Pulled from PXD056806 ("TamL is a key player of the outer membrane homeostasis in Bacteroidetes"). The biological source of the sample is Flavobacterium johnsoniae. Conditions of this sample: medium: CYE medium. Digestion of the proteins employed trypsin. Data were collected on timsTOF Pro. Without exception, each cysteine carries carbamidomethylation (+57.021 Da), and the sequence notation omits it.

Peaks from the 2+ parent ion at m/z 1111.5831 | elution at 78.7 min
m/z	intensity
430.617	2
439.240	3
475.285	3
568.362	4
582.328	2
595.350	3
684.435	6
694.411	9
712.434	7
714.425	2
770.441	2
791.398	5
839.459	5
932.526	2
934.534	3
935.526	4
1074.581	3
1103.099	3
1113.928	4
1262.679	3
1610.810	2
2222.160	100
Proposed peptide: TPLSTIVGYSELLGNSDINTK
Probability: 0.90
PTMs: none
Formula: C97H160N24O35
Matched intensity: 24%
Backbone bonds with an ion: 5 of 20
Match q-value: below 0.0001
Order not fixed by the main ion series: T1-V7, G8-Y9, S10-E11, L12-G14, N15-D17, I18-K21
Annotated peaks:
475.285: y4
595.350: b6-H2O
684.435: a7
694.411: b7-H2O
712.434: b7
791.398: y7
932.526: b9
1074.581: y10
1103.099: parent-NH3 2+